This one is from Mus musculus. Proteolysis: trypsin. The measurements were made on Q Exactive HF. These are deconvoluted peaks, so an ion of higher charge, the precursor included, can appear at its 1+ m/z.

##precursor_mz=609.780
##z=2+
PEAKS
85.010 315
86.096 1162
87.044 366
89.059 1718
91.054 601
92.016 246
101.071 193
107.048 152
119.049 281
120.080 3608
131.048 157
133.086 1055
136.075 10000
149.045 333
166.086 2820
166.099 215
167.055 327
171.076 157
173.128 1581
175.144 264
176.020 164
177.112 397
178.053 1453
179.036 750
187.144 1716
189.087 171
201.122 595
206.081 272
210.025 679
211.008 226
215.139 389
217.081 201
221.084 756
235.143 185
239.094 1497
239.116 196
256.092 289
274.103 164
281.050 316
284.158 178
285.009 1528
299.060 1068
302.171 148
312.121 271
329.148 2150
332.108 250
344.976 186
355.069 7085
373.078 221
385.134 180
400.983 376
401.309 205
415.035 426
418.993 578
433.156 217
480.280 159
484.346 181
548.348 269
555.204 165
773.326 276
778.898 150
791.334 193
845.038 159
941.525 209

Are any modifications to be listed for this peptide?
No modification to report.

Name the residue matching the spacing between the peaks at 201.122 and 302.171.
The gap amounts to 101.049; the matching residue is threonine (T) at residue mass 101.048.

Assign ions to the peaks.
- 86.10: imm(L/I)
- 120.08: imm(F)
- 136.08: imm(Y)
- 166.09: y1
- 171.08: TS-H2O internal
- 173.13: a2
- 187.14: LT-CO internal
- 189.09: TS internal
- 201.12: b2
- 215.14: LT internal
- 217.08: SE internal
- 256.09: DSA-H2O internal
- 274.10: DSA internal
- 284.16: b3-H2O
- 302.17: b3
- 329.15: y2
- 332.11: SED internal
- 433.16: TSED internal
- 773.33: b8-H2O
- 791.33: b8

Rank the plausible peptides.
SLTSEDSAVYF
Est. probability: 99%

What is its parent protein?
Immunoglobulin heavy variable 1-84 (Ighv1-84, P06327), residues 104 to 114; the same sequence is also encoded elsewhere (other genes: 71).